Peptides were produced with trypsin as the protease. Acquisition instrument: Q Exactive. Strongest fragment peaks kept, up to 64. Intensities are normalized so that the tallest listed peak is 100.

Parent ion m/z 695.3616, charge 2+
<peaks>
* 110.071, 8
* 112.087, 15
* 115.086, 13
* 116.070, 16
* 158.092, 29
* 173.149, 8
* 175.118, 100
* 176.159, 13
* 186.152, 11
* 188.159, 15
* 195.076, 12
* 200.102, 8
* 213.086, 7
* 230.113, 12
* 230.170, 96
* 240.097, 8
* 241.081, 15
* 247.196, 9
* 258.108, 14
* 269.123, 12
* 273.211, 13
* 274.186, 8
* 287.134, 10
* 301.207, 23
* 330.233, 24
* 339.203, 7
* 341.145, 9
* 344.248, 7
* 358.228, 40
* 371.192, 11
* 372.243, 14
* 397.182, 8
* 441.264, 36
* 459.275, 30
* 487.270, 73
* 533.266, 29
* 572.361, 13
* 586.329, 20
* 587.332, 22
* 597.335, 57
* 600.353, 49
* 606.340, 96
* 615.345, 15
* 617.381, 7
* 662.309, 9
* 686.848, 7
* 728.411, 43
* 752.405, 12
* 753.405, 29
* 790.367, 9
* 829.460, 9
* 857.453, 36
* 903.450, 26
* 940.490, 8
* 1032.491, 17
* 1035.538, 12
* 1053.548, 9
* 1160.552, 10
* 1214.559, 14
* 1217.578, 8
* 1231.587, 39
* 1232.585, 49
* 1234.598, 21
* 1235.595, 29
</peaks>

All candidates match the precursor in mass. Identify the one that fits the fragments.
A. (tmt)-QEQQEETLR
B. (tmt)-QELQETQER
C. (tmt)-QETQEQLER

Result: B, (tmt)-QELQETQER. The matched b and y ions number 5 for A, 11 for B and 5 for C.

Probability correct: 99%
Interpreted peaks: 112.087 (imm(R-17)) | 158.092 (y1-17) | 175.118 (y1) | 230.170 (tag ion) | 287.134 (y2-17) | 330.233 (a1) | 358.228 (b1) | 371.192 (internal ELQ) | 459.275 (a2) | 487.270 (b2) | 533.266 (y4) | 572.361 (a3) | 600.353 (b3) | 662.309 (y5) | 686.848 (parent-17^2+) | 728.411 (b4) | 790.367 (y6) | 829.460 (a5) | 857.453 (b5) | 903.450 (y7) | 940.490 (b6-18) | 1032.491 (y8)